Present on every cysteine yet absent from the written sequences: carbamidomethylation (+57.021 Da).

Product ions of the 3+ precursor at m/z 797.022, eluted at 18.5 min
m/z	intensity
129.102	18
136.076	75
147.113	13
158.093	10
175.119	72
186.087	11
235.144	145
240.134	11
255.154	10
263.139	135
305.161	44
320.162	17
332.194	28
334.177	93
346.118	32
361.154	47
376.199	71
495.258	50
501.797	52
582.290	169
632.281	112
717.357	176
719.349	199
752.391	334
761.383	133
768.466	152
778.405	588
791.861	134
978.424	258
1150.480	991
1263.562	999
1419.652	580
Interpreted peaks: 147.11: y1 | 332.19: y3 | 495.26: y4 | 582.29: y5 | 719.35: y6 | 978.42: y9 | 1150.48: y11 | 1263.56: y12 | 632.28: y12(2+) | 1419.65: y14 | 791.86: y15(2+) | 263.14: b2 | 334.18: b3 | 129.10: y1-18 | 235.14: a2 | 158.09: int. GQ-28 | 186.09: int. GQ | 320.16: int. YGV | 346.12: int. CGQ | 136.08: imm Y
Peptide: VYAAGCGQYGVLGDGSDHSYNAK, probability 99%
Formula: C102H149N29O36S; Calculated mass: 2388.0441 Da; Backbone bonds with an ion: 12 of 22; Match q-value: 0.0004; Residues the ladder does not order: V1-Y2, A4-Q8, G10-V11, G13-D14, G15-D17, N21-A22

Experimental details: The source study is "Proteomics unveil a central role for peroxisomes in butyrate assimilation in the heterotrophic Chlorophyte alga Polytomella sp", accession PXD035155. The sample derives from Polytomella sp. SAG 198.80. Sample details: strain: SAG 198.80; material: cells; medium: HAP medium with acetate (1 gC/L); time: exponential growth phase. Proteins were cut into peptides with trypsin. Instrument = Q Exactive HF.